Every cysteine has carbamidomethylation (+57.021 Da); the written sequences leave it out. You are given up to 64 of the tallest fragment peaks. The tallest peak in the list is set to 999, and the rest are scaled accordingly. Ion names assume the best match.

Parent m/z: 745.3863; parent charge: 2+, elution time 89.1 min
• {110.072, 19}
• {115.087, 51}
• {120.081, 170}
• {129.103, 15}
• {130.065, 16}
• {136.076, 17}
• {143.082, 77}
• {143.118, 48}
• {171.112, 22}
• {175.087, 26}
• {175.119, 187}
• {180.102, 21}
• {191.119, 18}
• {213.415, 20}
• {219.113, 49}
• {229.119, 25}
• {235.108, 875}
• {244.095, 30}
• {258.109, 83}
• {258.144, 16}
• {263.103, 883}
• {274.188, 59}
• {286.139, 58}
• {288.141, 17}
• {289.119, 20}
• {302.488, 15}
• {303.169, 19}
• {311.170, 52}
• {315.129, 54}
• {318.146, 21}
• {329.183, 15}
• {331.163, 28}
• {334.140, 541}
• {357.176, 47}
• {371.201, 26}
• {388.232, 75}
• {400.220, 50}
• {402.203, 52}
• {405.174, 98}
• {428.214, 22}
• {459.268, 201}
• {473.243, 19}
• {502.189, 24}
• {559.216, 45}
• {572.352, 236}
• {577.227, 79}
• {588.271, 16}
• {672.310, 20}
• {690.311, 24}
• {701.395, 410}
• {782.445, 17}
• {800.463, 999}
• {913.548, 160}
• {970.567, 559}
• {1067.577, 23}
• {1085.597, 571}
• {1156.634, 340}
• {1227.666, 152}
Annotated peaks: 175.119 (y1 +R) | 274.188 (y2 +V) | 388.232 (y3 +N) | 459.268 (y4 +A) | 572.352 (y5 +I) | 701.395 (y6 +E) | 800.463 (y7 +V) | 913.548 (y8 +I) | 970.567 (y9 +G) | 1085.597 (y10 +D) | 1156.634 (y11 +A) | 1227.666 (y12 +A) | 263.103 (b2 +DF) | 334.140 (b3 +A) | 405.174 (b4 +A) | 577.227 (b6 +DG) | 690.311 (b7 +I) | 371.201 (y3-NH3) | 782.445 (y7-H2O) | 1067.577 (y10-H2O) | 502.189 (b5-H2O) | 559.216 (b6-H2O) | 235.108 (a2) | 115.087 (int AA-CO) | 143.082 (int AA) | 143.118 (int GI-CO) | 171.112 (int GI) | 191.119 (int FA-CO) | 219.113 (int FA) | 229.119 (int VE) | 244.095 (int ADG) | 258.109 (int AAD) | 286.139 (int DGI) | 315.129 (int AADG) | 357.176 (int ADGI) | 428.214 (int EIAN) | 120.081 (Imm-F)
Hits:
1) DFAADGIVEIANVR - high
Modified residues: none
Precursor mass error: +0.5 ppm
Share of listed intensity explained: 94%
Backbone bonds with an ion: 12 of 13
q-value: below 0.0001
Measured neutral mass: 1488.758 Da
Residues whose order the peaks leave open: D1-F2

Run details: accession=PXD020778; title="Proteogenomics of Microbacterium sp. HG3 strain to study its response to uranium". Organism(s): Microbacterium sp. The digesting enzyme was trypsin. Spectrometer: Q Exactive HF.